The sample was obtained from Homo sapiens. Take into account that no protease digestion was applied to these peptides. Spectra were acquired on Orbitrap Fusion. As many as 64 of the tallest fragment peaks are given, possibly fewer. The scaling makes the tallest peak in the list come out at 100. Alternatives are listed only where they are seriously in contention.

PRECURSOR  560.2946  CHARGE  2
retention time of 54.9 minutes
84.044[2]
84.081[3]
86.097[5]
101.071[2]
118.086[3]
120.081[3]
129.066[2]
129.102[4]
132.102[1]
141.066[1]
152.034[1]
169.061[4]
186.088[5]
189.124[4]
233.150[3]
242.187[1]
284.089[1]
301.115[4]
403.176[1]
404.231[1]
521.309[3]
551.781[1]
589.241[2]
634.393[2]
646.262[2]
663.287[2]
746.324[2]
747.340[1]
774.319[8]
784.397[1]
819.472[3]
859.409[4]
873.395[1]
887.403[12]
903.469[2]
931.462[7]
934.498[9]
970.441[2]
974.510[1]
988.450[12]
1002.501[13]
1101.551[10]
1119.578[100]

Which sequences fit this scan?
GQDGQLKGFAV
Est. probability: 99%
Other possibilities: n/a

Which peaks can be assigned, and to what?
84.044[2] imm. Q-NH3
84.081[3] imm. K-NH3
86.097[5] imm. L/I
101.071[2] imm. Q
118.086[3] y1
120.081[3] imm. F
129.066[2] ?
129.102[4] ?
132.102[1] ?
141.066[1] ?
152.034[1] ?
169.061[4] b2-NH3
186.088[5] b2
189.124[4] y2
233.150[3] ?
242.187[1] ?
284.089[1] b3-NH3
301.115[4] b3
403.176[1] ?
404.231[1] internal KGFA
521.309[3] y5
551.781[1] p-NH3++
589.241[2] ?
634.393[2] y6
646.262[2] ?
663.287[2] ?
746.324[2] ?
747.340[1] ?
774.319[8] ?
784.397[1] b8
819.472[3] y8
859.409[4] ?
873.395[1] ?
887.403[12] ?
903.469[2] a9
931.462[7] b9
934.498[9] y9
970.441[2] ?
974.510[1] a10
988.450[12] ?
1002.501[13] b10
1101.551[10] ?
1119.578[100] p
Further peaks fit a co-eluting peptide: RMDGEGQLTL [z=2] - 132.102 -> y1; 233.150 -> y2; 403.176 -> b3; 589.241 -> b5; 646.262 -> b6; 774.319 -> b7; 887.403 -> b8; 988.450 -> b9